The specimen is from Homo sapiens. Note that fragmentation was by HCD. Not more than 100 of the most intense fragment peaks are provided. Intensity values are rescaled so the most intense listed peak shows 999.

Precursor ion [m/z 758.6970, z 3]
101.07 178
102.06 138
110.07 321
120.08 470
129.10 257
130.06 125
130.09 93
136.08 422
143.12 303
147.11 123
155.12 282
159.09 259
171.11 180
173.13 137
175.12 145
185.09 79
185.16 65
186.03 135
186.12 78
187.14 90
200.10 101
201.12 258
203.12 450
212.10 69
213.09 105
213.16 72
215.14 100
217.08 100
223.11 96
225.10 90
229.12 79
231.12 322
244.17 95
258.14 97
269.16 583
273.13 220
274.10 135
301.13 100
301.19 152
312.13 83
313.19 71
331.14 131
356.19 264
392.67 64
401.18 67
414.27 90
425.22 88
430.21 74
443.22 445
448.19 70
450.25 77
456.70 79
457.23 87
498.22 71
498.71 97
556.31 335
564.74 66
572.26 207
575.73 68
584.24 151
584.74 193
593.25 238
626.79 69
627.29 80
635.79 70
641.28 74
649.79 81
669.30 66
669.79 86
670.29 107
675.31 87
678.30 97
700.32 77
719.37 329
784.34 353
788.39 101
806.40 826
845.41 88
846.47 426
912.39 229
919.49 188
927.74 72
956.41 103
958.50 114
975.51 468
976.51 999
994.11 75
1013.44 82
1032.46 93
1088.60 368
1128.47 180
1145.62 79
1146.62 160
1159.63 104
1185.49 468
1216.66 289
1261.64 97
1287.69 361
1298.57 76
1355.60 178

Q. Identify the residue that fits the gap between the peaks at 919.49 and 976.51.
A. The gap comes to 57.02. The residue that fits is glycine (G), residue mass 57.02.

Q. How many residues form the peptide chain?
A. Its length is 20 residues.

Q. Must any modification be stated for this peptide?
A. None.

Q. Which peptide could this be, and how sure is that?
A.
1) NWRDPDQTDGLGLSYLSSHI (confidence 99%)

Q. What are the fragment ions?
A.
101.07 Q immonium
110.07 H immonium
136.08 Y immonium
143.12 internal-GL-CO
159.09 W immonium
171.11 internal-GL
173.13 internal-LS-CO
185.09 internal-DP-CO
201.12 internal-LS
213.09 internal-DP
217.08 internal-TD
225.10 internal-SH
229.12 b3++
258.14 internal-GLS
269.16 y2+
273.13 a2+
274.10 internal-TDG
301.13 b2+
312.13 internal-SSH
356.19 y3+
392.67 b6++
425.22 y4-H2O+
443.22 y4+
448.19 b7-NH3++
456.70 b7++
457.23 b3+
498.22 b8-H2O++
498.71 b8-NH3++
556.31 y5+
564.74 b9++
572.26 b4+
584.24 b10-H2O++
584.74 b10-NH3++
593.25 b10++
641.28 b11-NH3++
649.79 b11++
669.79 b12-NH3++
670.29 b12-NH3++ 13C
678.30 b12++
719.37 y6+
784.34 b6+
788.39 y7-H2O+
806.40 y7+
912.39 b7+
919.49 y8+
958.50 y9-H2O+
976.51 y9+
1013.44 b8+
1128.47 b9+
1146.62 y11+
1185.49 b10+
1261.64 y12+
1298.57 b11+
1355.60 b12+

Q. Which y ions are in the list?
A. y2, y3, y4, y5, y6, y7, y8, y9, y11 and y12.

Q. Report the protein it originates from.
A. Gelsolin (GSN, P06396), residues 395 to 414.